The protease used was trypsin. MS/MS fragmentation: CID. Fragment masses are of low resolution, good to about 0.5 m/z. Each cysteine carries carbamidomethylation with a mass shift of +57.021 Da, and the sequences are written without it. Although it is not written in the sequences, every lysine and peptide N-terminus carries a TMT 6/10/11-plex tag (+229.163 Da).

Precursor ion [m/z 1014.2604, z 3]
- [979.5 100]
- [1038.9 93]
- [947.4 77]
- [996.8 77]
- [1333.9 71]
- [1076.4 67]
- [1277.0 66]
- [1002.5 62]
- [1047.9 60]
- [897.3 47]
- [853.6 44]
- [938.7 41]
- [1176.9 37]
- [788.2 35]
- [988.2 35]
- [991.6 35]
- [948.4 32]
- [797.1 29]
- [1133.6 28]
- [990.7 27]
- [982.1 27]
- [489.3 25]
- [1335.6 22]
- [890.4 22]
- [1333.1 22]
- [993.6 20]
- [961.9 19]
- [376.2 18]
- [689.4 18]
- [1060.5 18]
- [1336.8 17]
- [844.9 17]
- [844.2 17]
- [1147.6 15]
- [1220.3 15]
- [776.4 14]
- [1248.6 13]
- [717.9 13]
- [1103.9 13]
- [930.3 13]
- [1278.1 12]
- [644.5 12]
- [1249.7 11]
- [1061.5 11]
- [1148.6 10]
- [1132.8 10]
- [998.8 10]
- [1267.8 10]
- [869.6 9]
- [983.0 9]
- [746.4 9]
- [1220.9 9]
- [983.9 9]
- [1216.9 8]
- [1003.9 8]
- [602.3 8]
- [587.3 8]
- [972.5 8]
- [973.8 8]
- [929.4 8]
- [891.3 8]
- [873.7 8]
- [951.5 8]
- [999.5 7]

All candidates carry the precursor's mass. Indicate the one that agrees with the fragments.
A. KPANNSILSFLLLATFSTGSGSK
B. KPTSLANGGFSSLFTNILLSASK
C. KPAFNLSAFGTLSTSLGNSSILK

C, peptide KPAFNLSAFGTLSTSLGNSSILK. b and y ions matched: 7 for A, 4 for B and 27 for C.

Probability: 99%
Matched peaks:
376.2  y1
489.3  y2
602.3  y3
689.4  y4
776.4  y5
890.4  y6
947.4  y7
1060.5  y8
1147.6  y9
1248.6  y10
1335.6  y11
587.3  b1
644.5  b8^2
717.9  b9^2
746.4  b10^2
797.1  b11^2
853.6  b12^2
897.3  b13^2
1047.9  b16^2
1076.4  b17^2
1133.6  b18^2
1176.9  b19^2
1220.3  b20^2
1277.0  b21^2
1333.1  b22^2
929.4  y7-H2O
999.5  b5-NH3
982.1  b15-H2O^2
1267.8  b21-H2O^2
891.3  y6 isotope
948.4  y7 isotope
1061.5  y8 isotope
1148.6  y9 isotope
1249.7  y10 isotope